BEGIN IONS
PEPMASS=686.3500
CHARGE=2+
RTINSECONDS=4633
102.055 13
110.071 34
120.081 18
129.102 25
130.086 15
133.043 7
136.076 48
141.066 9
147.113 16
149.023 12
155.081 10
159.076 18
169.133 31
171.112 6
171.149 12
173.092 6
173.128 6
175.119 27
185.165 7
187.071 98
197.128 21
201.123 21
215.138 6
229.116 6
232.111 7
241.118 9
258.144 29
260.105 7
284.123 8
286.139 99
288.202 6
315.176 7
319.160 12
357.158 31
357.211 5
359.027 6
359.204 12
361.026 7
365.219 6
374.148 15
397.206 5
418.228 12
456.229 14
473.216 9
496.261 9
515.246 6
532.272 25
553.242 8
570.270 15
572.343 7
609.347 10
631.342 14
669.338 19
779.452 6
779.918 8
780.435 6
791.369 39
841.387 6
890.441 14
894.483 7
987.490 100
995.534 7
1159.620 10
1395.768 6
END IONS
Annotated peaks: 102.06 (immonium E), 129.10 (y1-H2O), 130.09 (y1-NH3), 133.04 (immonium C(cam)), 147.11 (y1), 159.08 (a2), 169.13 (int VP-CO), 187.07 (b2), 197.13 (int VP), 201.12 (int EV-CO), 229.12 (int EV), 232.11 (int VC[+57.0215]-CO), 258.14 (a3), 260.11 (int VC[+57.0215]), 286.14 (b3), 319.16 (y3), 357.16 (int PVC[+57.0215]), 374.15 (int C[+57.0215]VN), 418.23 (y4), 456.23 (int VPVC[+57.0215]), 473.22 (int VC[+57.0215]VN), 515.25 (y5-NH3), 532.27 (y5), 570.27 (int PVC[+57.0215]VN), 631.34 (y6), 669.34 (int PVC[+57.0215]VNV), 791.37 (y7), 890.44 (y8), 987.49 (y9)
Candidate peptides:
1. GEVVPVC[+57.0215]VNVGDK (0.99)
Mods: carbamidomethylation on C7
Chemical formula: C58H98N16O20S
Monoisotopic mass: 1370.6864 Da
Error: -0.7 ppm
Bonds covered: 10 of 12
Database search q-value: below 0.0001
Source protein: 10 kDa heat shock protein, mitochondrial (G4VML2)
Taxon: Schistosoma mansoni
Observed mass: 1370.685 Da

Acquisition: This sample is of Schistosoma mansoni origin. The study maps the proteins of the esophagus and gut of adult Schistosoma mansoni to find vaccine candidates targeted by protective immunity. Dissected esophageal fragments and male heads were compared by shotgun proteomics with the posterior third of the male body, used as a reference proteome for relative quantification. Sample details: material: male posterior third (back end); time: adult, 45 days after mouse infection; sex: male. The protease here was trypsin.